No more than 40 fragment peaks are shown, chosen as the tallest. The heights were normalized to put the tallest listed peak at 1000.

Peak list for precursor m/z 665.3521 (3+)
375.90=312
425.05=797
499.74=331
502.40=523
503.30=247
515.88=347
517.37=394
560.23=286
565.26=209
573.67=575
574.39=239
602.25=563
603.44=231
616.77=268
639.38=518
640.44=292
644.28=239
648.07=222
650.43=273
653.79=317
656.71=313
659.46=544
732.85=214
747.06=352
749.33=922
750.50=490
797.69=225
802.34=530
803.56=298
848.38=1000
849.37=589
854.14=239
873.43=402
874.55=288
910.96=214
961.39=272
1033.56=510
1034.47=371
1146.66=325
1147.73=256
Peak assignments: 502.40 y4; 639.38 y5 +H; 802.34 y6 +Y; 873.43 y7 +A; 1033.56 y8 +C[+57.0215]; 517.37 y8(2+); 1146.66 y9 +L; 573.67 y9(2+); 602.25 b3 +[+229.1629]-EDQ; 749.33 b4 +F; 848.38 b5 +V; 961.39 b6 +L; 747.06 b10(2+); 797.69 b11(2+) +T; 854.14 b12(2+) +L; 910.96 b13(2+) +L; 565.26 y9-NH3(2+) or y9-H2O(2+); 659.46 precursor-H2O(3+); 603.44 b3 iso1; 750.50 b4 iso1; 849.37 b5 iso1; 874.55 y7 iso1; 1034.47 y8 iso1; 1147.73 y9 iso1
Putative peptide: [+229.1629]-EDQFVLC[+57.0215]AYHTLLR
Conf.: very high, 99%
Monoisotopic mass: 1993.0294 Da
Explained intensity: 68%
Bonds covered: 11 of 13
From protein: Uncharacterized protein (PAPYR_5420, A0ABQ8UKE0)
Protein positions: 75-88
Species: Paratrimastix pyriformis
Observed mass: 1993.034 Da

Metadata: Derived from Paratrimastix pyriformis. The sample: material: cells; tmt channels: differential centrifugation subcellular fractions (LOPIT). Digestion: trypsin. Instrument = Orbitrap Fusion; fragmentation = CID. Low-resolution MS/MS; allow 0.5 m/z on fragment masses.